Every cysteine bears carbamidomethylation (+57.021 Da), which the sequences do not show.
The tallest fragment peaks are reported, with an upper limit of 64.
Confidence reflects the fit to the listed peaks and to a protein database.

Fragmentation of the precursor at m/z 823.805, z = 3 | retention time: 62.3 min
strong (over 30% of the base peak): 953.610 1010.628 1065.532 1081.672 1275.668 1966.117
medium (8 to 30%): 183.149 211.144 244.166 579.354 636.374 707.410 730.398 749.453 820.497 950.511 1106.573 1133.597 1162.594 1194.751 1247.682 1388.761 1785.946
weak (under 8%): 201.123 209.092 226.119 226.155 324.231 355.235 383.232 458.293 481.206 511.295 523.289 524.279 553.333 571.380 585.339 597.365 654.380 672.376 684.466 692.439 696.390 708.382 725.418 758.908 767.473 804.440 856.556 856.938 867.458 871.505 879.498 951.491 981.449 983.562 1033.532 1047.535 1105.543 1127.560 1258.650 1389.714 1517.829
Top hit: NKDKVHDLDPLLAGPTAIITIPK, 99%
Elemental formula: C112H189N29O33; Bond coverage: 13 of 22; From protein: Mitochondrial 54S ribosomal protein YmL11 (CAALFM_C404820CA, Q5A693); Location: 136-158
Peak identities:
  244.166 y2
  458.293 y4
  571.380 y5
  684.466 y6
  856.556 y8
  953.610 y9
  1010.628 y10
  1081.672 y11
  1194.751 y12
  585.339 b5
  950.511 b8
  1065.532 b9
  1162.594 b10
  1275.668 b11
  1388.761 b12
  730.398 b13²⁺
  758.908 b14²⁺
  1785.946 b17
  226.155 y2-H2O
  1966.117 y19-H2O
  983.562 y19-H2O²⁺
  226.119 b2-NH3
  1047.535 b9-H2O
  1258.650 b11-NH3
  1247.682 a11
  183.149 internal-PL-CO
  211.144 internal-PL
  324.231 internal-PLL
  355.235 internal-LLAG
  383.232 internal-PTAI
  481.206 internal-HDLD
  597.365 internal-PTAIIT

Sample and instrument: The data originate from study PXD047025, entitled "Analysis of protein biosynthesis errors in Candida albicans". organism=Candida albicans. Conditions of this sample: strain: T0; genotype: wild type; material: cells; medium: YPD; time: exponential phase (OD 1.0-1.5). Proteins were digested with trypsin. Mass spectrometer: Q Exactive.